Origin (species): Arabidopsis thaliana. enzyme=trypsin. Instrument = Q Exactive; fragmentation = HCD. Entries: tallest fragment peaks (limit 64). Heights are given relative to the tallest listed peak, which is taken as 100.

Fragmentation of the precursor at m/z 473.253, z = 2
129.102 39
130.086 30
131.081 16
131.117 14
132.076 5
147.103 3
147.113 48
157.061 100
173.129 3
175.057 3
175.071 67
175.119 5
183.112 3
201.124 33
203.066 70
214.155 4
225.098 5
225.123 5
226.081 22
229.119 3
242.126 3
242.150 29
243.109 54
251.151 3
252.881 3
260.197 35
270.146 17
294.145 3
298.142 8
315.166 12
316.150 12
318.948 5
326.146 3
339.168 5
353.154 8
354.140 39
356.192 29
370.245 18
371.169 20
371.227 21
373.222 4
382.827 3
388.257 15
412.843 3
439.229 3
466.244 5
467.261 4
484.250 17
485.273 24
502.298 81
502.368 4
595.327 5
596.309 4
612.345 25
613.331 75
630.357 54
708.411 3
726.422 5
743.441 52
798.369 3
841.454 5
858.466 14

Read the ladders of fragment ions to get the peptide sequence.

The neutral mass is 944.491 Da for the 2+ precursor at m/z 473.253.

Reading the y ions from the C-terminus, with water plus a proton (19.018) as the start:
y1 147.113: +128.095 = K
y2 260.197: +113.084 = L/I
y3 388.257: +128.060 = Q
y4 502.298: +114.041 = N
y5 630.357: +128.059 = Q
y6 743.441: +113.084 = L/I
y7 858.466: +115.025 = D
Difference between MH+ and the last y ion: 87.03 = S

Here is the b series, read from the N-terminus and starting from a proton (1.007):
b2 203.066: +202.059 = a mass that would fit A + M, or D + S
b3 316.150: +113.084 = L/I

The matching sequence is SDLQNQLK, which has a calculated mass of 944.493 Da. The steps do not tell L from I, so the letters chosen there are not shown by the ladders.

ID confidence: 99%
Labelled peaks:
y1: 147.113
y2: 260.197
y3: 388.257
y4: 502.298
y5: 630.357
y6: 743.441
y7: 858.466
b2: 203.066
b3: 316.150
y1-H2O: 129.102
y1-NH3: 130.086
y3-H2O: 370.245
y3-NH3: 371.227
y4-NH3: 485.273
y5-NH3: 613.331
b3-H2O: 298.142
a2: 175.071
int DL-CO: 201.124
int LQ-CO: 214.155
int DL: 229.119
int LQ: 242.150
int QN: 243.109
int LQN: 356.192
int QNQ: 371.169
int LQNQ: 484.250